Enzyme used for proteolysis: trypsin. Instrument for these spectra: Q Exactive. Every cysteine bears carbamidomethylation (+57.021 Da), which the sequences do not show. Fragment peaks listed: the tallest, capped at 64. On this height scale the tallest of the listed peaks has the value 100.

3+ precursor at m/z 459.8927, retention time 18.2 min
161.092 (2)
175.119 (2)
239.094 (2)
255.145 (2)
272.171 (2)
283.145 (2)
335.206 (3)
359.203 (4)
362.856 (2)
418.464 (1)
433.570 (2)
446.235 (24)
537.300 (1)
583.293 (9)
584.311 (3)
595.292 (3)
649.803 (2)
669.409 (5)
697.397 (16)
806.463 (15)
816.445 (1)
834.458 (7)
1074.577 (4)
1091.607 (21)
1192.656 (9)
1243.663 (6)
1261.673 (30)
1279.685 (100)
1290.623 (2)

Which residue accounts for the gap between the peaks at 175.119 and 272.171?
A gap of 97.052 fits proline (P), residue mass 97.053.

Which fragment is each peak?
161.09 is a2, 175.12 is y1, 255.15 is y2-NH3, 272.17 is y2, 283.15 is y5-H2O(2+), 359.20 is y3, 446.24 is y4, 583.29 is y5, 584.31 is b6-H3PO4, 595.29 is y10(2+), 697.40 is b7-H3PO4, 834.46 is b8-H3PO4, 1091.61 is y10-H3PO4, 1192.66 is y11-H3PO4, 1290.62 is y11

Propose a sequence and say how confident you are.
STGRLS[Phospho]LHSSPR
ID confidence: fairly high, 95%

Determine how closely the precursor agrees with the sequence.
A theoretical m/z of 459.8927 puts the error at +0.1 ppm.

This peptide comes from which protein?
Glial fibrillary acidic protein (LOC113046040, A0A6P6JTW5, Carassius auratus), residues 30 to 41 (other genes whose proteins hold it: 1).

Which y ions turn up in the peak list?
y1, y2, y3, y4, y5, y10 and y11.

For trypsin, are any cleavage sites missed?
1 (after R4).